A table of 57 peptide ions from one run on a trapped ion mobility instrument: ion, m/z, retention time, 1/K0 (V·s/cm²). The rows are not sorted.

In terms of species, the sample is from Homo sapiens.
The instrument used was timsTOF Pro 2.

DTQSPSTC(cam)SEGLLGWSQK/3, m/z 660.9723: 68.1 min, 1/K0 0.934
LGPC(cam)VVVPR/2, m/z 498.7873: 55.8 min, 1/K0 0.850
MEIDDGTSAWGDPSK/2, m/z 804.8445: 59.9 min, 1/K0 1.067
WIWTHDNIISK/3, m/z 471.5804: 65.5 min, 1/K0 0.776
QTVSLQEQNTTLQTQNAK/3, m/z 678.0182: 47.5 min, 1/K0 0.991
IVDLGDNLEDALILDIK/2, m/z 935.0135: 101.0 min, 1/K0 1.187
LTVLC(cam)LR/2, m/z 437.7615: 61.2 min, 1/K0 0.832
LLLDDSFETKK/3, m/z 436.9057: 57.8 min, 1/K0 0.768
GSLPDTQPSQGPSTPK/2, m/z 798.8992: 39.9 min, 1/K0 1.018
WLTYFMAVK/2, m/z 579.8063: 82.5 min, 1/K0 0.898
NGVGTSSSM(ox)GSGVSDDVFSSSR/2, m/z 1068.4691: 53.8 min, 1/K0 1.179
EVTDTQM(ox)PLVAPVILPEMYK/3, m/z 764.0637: 91.3 min, 1/K0 0.943
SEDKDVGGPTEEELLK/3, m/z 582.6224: 51.1 min, 1/K0 0.872
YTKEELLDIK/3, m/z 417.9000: 51.7 min, 1/K0 0.787
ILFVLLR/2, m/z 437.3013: 84.0 min, 1/K0 0.827
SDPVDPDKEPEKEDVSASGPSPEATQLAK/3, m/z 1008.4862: 51.6 min, 1/K0 1.039
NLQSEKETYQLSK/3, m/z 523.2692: 35.4 min, 1/K0 0.834
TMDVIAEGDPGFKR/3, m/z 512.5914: 55.4 min, 1/K0 0.882
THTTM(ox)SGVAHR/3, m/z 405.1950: 48.0 min, 1/K0 0.744
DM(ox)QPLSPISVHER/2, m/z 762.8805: 49.7 min, 1/K0 1.025
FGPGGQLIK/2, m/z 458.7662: 52.3 min, 1/K0 0.822
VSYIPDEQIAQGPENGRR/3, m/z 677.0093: 55.1 min, 1/K0 0.957
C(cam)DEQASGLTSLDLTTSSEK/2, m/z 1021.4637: 64.1 min, 1/K0 1.194
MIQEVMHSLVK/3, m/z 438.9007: 61.5 min, 1/K0 0.771
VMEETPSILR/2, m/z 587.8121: 57.9 min, 1/K0 0.925
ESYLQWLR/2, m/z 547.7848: 74.7 min, 1/K0 0.885
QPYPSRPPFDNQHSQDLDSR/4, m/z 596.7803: 45.6 min, 1/K0 0.973
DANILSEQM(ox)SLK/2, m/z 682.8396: 57.0 min, 1/K0 1.011
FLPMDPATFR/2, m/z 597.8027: 74.6 min, 1/K0 0.907
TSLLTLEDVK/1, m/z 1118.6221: 67.5 min, 1/K0 1.422
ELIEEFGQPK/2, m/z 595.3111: 59.3 min, 1/K0 0.952
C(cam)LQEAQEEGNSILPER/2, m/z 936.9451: 57.7 min, 1/K0 1.135
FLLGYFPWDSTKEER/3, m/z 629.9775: 86.9 min, 1/K0 0.905
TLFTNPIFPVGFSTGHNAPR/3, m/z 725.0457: 85.2 min, 1/K0 1.026
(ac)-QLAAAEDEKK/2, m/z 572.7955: 45.2 min, 1/K0 0.936
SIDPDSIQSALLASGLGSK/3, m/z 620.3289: 88.2 min, 1/K0 0.933
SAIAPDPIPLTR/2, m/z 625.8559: 66.0 min, 1/K0 0.939
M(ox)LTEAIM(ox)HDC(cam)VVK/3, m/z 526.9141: 45.9 min, 1/K0 0.868
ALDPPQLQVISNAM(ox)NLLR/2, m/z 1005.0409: 94.4 min, 1/K0 1.198
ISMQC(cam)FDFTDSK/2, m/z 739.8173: 70.2 min, 1/K0 0.996
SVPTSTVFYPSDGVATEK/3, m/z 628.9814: 64.2 min, 1/K0 0.915
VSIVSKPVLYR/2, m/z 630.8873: 52.2 min, 1/K0 0.997
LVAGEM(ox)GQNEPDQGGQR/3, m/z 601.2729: 30.8 min, 1/K0 0.890
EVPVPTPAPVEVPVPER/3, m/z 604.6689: 76.5 min, 1/K0 0.938
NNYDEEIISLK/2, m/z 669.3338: 63.6 min, 1/K0 1.005
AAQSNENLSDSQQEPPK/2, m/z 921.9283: 31.5 min, 1/K0 1.132
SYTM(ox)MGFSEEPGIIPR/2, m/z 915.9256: 74.7 min, 1/K0 1.109
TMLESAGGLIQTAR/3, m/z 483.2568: 66.8 min, 1/K0 0.833
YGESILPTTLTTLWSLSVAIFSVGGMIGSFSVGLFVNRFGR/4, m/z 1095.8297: 108.1 min, 1/K0 1.274
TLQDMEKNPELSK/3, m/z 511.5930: 44.2 min, 1/K0 0.813
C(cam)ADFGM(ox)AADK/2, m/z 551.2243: 36.3 min, 1/K0 0.898
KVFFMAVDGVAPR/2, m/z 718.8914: 67.2 min, 1/K0 1.056
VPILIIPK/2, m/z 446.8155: 71.7 min, 1/K0 0.837
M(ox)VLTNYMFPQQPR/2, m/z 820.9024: 69.4 min, 1/K0 1.073
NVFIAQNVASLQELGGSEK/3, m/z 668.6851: 79.7 min, 1/K0 0.936
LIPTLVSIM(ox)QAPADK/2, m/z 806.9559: 75.0 min, 1/K0 1.074
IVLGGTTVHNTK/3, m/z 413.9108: 33.5 min, 1/K0 0.802